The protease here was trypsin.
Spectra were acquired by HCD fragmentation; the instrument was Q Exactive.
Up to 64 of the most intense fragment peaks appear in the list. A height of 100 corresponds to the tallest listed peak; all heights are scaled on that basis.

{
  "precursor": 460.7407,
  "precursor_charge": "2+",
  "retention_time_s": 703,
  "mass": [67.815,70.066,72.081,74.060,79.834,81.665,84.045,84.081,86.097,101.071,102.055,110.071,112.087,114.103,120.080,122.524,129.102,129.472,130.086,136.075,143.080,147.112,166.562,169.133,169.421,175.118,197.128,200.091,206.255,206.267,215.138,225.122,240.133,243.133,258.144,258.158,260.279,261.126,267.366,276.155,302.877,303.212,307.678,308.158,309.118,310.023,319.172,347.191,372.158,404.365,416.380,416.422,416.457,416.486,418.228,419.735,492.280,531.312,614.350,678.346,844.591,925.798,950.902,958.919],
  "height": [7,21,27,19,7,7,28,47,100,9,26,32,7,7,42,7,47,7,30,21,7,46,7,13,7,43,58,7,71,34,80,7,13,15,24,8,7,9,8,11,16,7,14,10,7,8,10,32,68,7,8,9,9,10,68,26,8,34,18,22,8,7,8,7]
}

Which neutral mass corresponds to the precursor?
Take the m/z, subtract 1.00728, multiply what remains by 2, and you get 919.467 Da.

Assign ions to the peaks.
mz,ion
147.112,y1
276.155,y2
347.191,y3
418.228,y4
531.312,y5
678.346,y6
243.133,b2
129.102,y1-18
130.086,y1-17
258.144,y2-18
614.350,y6-64
225.122,b2-18
372.158,b3-18
102.055,a1
215.138,a2
84.045,imm. E-18
84.081,imm. K-17
86.097,imm. L/I

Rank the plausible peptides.
1. EIM[Oxidation]IAAQ[Deamidated]K (prob. 99%)

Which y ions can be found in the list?
y1, y2, y3, y4, y5 and y6.

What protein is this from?
Cytochrome c oxidase subunit 5B, mitochondrial (Cox5b, P19536), residues 49 to 56 (other genes whose proteins hold it: 1).

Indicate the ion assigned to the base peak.
For m/z 86.097, the assignment is imm. L/I: the immonium ion of leucine or isoleucine.